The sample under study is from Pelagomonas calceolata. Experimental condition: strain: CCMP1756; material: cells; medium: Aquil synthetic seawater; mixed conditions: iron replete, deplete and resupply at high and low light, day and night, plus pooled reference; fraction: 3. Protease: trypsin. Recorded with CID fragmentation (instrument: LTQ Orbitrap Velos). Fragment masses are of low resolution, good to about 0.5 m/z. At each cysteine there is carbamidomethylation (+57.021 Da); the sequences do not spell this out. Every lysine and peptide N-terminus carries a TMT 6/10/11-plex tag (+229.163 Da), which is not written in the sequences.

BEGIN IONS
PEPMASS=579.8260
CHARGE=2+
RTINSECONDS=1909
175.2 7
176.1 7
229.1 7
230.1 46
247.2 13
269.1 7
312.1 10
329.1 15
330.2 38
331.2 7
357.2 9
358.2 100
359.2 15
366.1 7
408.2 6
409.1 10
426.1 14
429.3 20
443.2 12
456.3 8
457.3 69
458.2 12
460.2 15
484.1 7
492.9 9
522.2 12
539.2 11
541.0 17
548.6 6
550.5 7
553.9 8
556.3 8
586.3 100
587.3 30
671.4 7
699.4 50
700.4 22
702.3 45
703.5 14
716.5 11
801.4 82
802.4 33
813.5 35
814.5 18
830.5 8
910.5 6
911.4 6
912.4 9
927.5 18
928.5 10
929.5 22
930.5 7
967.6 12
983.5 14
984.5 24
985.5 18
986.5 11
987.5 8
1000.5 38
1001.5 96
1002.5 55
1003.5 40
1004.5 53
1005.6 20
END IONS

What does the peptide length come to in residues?
8 amino acid residues.

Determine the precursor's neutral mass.
1157.637 Da, calculated as (m/z − 1.00728) × 2.

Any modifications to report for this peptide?
Modifications to report: none.

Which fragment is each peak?
175.2: y1, 329.1: y3-NH3, 330.2: a1, 358.2: b1, 359.2: b1 iso1, 429.3: a2, 443.2: y4-NH3, 457.3: b2, 458.2: b2 iso1, 460.2: y4, 556.3: y5-NH3, 586.3: b3, 587.3: b3 iso1, 671.4: a4, 699.4: b4, 700.4: b4 iso1, 702.3: y6, 703.5: y6 iso1, 801.4: y7, 802.4: y7 iso1, 813.5: b5, 814.5: b5 iso1, 910.5: b6-NH3, 927.5: b6, 928.5: b6 iso1, 967.6: b7-NH3, 984.5: b7, 985.5: b7 iso1

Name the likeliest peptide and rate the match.
QVEINNGR (confident)